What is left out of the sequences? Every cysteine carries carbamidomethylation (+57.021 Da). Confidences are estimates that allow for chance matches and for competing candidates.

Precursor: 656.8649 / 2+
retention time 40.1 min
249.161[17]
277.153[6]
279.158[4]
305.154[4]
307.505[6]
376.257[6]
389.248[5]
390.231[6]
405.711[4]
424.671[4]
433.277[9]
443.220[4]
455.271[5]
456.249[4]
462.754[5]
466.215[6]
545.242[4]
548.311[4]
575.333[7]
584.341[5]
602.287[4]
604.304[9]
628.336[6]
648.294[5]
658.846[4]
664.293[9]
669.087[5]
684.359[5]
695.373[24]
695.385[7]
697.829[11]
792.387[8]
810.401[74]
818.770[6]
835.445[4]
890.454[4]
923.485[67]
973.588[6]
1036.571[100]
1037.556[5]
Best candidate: YILIDFDGKTK - 99%
Mods: none
Formula: C62H97N13O18
Error: +5.9 ppm
Explained intensity: 68%
Order not fixed by the main ion series: K9-K11
Explained peaks:
249.161[17] <a_2>
277.153[6] <b_2>
279.158[4] <?>
305.154[4] <?>
307.505[6] <?>
376.257[6] <y_3>
389.248[5] <?>
390.231[6] <?>
405.711[4] <y_7^2+>
424.671[4] <?>
433.277[9] <y_4>
443.220[4] <?>
455.271[5] <?>
456.249[4] <?>
462.754[5] <?>
466.215[6] <?>
545.242[4] <?>
548.311[4] <y_5>
575.333[7] <y_10^2+>
584.341[5] <?>
602.287[4] <?>
604.304[9] <?>
628.336[6] <?>
648.294[5] <?>
658.846[4] <?>
664.293[9] <?>
669.087[5] <?>
684.359[5] <?>
695.373[24] <y_6>
695.385[7] <?>
697.829[11] <?>
792.387[8] <y_7-H2O>
810.401[74] <y_7>
818.770[6] <?>
835.445[4] <?>
890.454[4] <?>
923.485[67] <y_8>
973.588[6] <?>
1036.571[100] <y_9>
1037.556[5] <?>

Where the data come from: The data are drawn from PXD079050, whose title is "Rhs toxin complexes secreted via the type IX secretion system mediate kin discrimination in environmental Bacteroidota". Organism of origin: Chryseobacterium nematophagum. Sample conditions: material: culture supernatant (secreted proteins); time: overnight culture; extract: TCA precipitation. Digestion of the proteins employed trypsin. The mass spectrometer was timsTOF HT.